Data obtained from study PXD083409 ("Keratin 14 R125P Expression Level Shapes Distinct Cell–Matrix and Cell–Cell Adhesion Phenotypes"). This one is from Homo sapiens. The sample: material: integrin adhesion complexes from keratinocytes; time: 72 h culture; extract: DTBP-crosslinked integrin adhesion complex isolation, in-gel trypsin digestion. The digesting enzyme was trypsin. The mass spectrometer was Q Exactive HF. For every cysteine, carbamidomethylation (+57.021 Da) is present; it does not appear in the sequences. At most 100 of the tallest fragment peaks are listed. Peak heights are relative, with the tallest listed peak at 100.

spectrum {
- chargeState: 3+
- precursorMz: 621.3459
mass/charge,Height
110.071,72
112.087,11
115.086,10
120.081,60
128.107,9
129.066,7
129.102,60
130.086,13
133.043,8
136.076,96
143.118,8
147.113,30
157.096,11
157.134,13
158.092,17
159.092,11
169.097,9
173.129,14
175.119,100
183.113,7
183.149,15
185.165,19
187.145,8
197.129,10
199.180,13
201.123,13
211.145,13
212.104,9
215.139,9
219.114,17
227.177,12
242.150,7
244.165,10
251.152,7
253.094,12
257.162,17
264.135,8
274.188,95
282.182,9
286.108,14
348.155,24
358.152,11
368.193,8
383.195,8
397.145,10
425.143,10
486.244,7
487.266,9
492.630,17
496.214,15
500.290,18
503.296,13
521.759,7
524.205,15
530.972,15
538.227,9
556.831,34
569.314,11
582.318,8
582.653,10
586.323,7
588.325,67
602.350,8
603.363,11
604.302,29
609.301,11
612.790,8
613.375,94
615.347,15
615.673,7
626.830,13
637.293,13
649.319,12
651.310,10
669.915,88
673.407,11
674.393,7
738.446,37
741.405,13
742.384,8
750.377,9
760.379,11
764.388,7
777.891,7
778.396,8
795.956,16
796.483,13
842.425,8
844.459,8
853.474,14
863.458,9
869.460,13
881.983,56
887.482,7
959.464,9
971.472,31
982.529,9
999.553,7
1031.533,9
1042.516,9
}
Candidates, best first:
* VGDDHLLLLQGEQLRR, probability 99%
Mods: none
Precursor error: -0.6 ppm
Matched intensity: 47%
Bond coverage: 9 of 15
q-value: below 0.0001
From protein: Kallikrein-10 (KLK10, O43240)
Residues: 96-111
Protein's organism: Homo sapiens
Interpreted peaks: immonium H 110.071, immonium R-NH3 112.087, a2 129.102, b2 157.096, y1-NH3 158.092, y1 175.119, internal-GDDH 425.143, a5 496.214, y8++ 500.290, b5 524.205, y13+++ 530.972, y9++ 556.831, y14+++ 569.314, y15+++ 588.325, a6 609.301, y10++ 613.375, parent-H2O+++ 615.347, parent-NH3+++ 615.673, b6 637.293, y11++ 669.915, y12++ 738.446, y6-NH3 741.405, b7 750.377, y13++ 795.956, b15++ 844.459, y14++ 853.474, b8 863.458, y7-NH3 869.460, y15++ 881.983, y8-NH3 982.529, y8 999.553